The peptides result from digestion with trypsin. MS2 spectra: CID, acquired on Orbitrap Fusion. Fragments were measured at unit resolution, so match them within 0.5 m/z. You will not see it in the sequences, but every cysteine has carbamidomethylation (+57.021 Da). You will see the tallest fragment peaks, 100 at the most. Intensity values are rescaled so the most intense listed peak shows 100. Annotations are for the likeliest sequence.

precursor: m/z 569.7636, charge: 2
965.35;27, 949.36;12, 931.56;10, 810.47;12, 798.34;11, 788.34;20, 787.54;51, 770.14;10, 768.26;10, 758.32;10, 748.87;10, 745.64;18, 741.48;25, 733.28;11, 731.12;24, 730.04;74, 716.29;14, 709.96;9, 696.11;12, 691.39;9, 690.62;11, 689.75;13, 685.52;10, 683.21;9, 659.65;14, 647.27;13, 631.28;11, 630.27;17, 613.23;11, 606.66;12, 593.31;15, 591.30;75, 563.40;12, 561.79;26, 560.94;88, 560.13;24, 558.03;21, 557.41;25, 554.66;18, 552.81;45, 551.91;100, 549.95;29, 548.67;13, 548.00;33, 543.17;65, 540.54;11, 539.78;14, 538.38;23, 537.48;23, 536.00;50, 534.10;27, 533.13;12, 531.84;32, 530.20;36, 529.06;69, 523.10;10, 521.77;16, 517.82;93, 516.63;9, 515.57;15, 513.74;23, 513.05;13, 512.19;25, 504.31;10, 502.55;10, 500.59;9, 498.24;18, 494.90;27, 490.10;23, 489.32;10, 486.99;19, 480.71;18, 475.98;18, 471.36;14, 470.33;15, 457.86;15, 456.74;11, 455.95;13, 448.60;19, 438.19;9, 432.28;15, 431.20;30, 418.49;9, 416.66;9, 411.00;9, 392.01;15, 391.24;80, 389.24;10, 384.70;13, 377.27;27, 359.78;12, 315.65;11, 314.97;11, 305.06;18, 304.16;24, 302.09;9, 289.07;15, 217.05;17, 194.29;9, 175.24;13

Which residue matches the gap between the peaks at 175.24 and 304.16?
Between the peaks lies a gap of 128.92, matching glutamate (E), for which the residue mass is 129.04.

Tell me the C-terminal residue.
It is arginine (R).

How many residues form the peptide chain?
10 amino acid residues.

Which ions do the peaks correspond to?
175.24 -> y1+ +R | 304.16 -> y2+ +E | 391.24 -> y3+ +S | 490.10 -> y4+ +V | 591.30 -> y5+ +T | 302.09 -> b3+ +EGD | 548.00 -> b5+ +M(ox)V | 431.20 -> b4-H2O+ | 560.94 -> p-H2O++

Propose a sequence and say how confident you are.
EGDM(ox)VTVSER
ID confidence: near certain